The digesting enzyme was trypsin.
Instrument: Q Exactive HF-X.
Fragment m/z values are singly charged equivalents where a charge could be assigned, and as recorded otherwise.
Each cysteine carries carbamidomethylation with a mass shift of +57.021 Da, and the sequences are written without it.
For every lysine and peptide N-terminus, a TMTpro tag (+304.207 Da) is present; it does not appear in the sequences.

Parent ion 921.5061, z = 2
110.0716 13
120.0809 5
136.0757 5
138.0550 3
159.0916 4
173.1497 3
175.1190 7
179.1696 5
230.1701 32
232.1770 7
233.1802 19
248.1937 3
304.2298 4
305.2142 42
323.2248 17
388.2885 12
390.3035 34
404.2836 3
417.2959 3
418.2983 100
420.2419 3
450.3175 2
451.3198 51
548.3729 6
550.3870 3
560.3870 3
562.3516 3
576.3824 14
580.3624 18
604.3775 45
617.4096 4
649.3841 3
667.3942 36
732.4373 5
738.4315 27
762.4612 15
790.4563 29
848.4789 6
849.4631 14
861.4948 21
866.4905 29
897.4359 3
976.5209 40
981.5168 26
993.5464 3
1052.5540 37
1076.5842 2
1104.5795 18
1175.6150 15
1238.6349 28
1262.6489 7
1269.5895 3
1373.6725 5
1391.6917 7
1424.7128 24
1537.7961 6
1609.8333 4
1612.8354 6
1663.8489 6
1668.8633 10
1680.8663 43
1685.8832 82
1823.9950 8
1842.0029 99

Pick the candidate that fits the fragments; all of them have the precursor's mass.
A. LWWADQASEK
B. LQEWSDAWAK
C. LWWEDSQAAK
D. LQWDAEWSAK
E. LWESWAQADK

Answer: A

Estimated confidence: high
Fragment annotation: [(159.0916, "imm. W"), (305.2142, "cleaved tag"), (390.3035, "a1"), (418.2983, "b1"), (451.3198, "y1"), (562.3516, "y2-H2O"), (576.3824, "a2"), (580.3624, "y2"), (604.3775, "b2"), (649.3841, "y3-H2O"), (667.3942, "y3"), (738.4315, "y4"), (762.4612, "a3"), (790.4563, "b3"), (848.4789, "y5-H2O"), (849.4631, "y5-NH3"), (861.4948, "b4"), (866.4905, "y5"), (976.5209, "b5"), (981.5168, "y6"), (1052.5540, "y7"), (1076.5842, "a6"), (1104.5795, "b6"), (1175.6150, "b7"), (1238.6349, "y8"), (1262.6489, "b8"), (1373.6725, "b9-H2O"), (1391.6917, "b9"), (1424.7128, "y9"), (1842.0029, "p")]